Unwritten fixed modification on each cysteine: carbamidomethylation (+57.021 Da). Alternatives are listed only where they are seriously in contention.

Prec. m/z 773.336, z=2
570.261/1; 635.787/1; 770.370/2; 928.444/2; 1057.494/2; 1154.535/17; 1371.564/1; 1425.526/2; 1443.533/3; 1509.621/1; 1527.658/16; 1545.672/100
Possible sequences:
  EFDPEGTTVHEER: secure, 99%
Elemental formula: C65H96N18O26; Intensity explained: 85%; Backbone bonds with an ion: 6 of 12; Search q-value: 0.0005; Order not fixed by the main ion series: E1-D3, G6-T7, T8-V9, H10-E12
Fragment annotation:
570.261  y4
770.370  y6
928.444  y8
1057.494  y9
1154.535  y10
1371.564  b12
1545.672  precursor

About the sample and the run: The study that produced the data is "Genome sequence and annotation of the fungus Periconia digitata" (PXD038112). Organism(s): Periconia digitata. Sample details: strain: Y3 (CNCM I-4278); material: mycelium. The proteins underwent trypsin digestion. Spectrometer: timsTOF Pro.